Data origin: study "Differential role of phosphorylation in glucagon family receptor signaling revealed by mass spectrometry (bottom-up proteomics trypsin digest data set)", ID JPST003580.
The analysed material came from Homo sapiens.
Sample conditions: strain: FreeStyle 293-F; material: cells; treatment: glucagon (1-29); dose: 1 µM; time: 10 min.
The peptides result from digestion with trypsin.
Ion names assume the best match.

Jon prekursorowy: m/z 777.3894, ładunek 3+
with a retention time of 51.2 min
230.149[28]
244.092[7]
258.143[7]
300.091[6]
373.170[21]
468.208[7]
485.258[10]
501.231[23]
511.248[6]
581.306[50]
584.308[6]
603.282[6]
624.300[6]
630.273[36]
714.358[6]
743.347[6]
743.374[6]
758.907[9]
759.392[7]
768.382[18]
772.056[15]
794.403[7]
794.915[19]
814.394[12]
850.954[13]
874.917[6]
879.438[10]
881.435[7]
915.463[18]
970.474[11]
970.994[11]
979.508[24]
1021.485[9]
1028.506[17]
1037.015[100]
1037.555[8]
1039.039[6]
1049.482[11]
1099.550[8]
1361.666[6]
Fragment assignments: a2+ = 230.149 | int(DQ) = 244.092 | b2+ = 258.143 | b3+ = 373.170 | b4+ = 501.231 | y8++ = 511.248 | b5+ = 630.273 | b6+ = 743.347 | b13-NH3++ = 768.382 | y13++ = 794.403 | b7+ = 814.394 | y14++ = 850.954 | y15++ = 915.463 | y16-NH3++ = 970.994 | y16++ = 979.508 | y8+ = 1021.485 | y17-NH3++ = 1028.506 | y17++ = 1037.015
Candidate: [Carbamidomethyl]-SLDQEIARPLENENQEFLK
Estimated probability: 40%
Also possible: something else (60%)
Observed mass: 2329.146 Da